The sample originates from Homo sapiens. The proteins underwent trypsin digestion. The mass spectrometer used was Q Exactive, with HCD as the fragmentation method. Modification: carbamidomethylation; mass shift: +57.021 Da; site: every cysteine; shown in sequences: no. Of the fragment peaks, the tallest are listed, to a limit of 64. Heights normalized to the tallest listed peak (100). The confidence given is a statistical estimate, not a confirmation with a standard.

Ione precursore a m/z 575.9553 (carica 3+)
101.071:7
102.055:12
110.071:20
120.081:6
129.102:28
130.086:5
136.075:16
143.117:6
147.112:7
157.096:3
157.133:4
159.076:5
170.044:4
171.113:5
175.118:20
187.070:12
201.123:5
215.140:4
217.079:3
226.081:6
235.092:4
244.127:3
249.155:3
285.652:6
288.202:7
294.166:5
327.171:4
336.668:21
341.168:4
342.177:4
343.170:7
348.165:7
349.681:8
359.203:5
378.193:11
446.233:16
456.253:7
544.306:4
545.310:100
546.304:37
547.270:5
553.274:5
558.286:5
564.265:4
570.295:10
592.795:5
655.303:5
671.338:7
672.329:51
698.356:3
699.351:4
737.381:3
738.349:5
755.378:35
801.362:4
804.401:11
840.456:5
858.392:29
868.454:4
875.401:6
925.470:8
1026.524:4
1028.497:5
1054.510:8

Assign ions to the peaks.
- 175.118: y1 +R
- 359.203: y3 +PS
- 446.233: y4 +S
- 672.329: y6 +PQ(+0.98)
- 336.668: y6++
- 801.362: y7 +E
- 858.392: y8 +G
- 1028.497: y10 +GI
- 343.170: b3 +RAD
- 456.253: b4 +L
- 570.295: b5 +N
- 285.652: b5++
- 698.356: b6 +Q
- 349.681: b6++
- 755.378: b7 +G
- 378.193: b7++
- 868.454: b8 +I
- 925.470: b9 +G
- 1054.510: b10 +E
- 342.177: y3-NH3
- 655.303: y6-NH3
- 553.274: b5-NH3
- 341.168: b6-NH3++
- 738.349: b7-NH3
- 1026.524: a10
- 143.117: GI-CO internal
- 159.076: AD-CO internal
- 171.113: GI internal
- 187.070: AD internal
- 217.079: Q(+0.98)S internal
- 101.071: Imm-Q
- 102.055: Imm-E

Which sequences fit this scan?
{"RADLNQGIGEPQ(+0.98)SPSR": 0.98}

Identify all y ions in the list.
y1, y3, y4, y6, y7, y8 and y10.

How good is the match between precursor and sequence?
By calculation the m/z is 575.9553, which means an error of -0.1 ppm.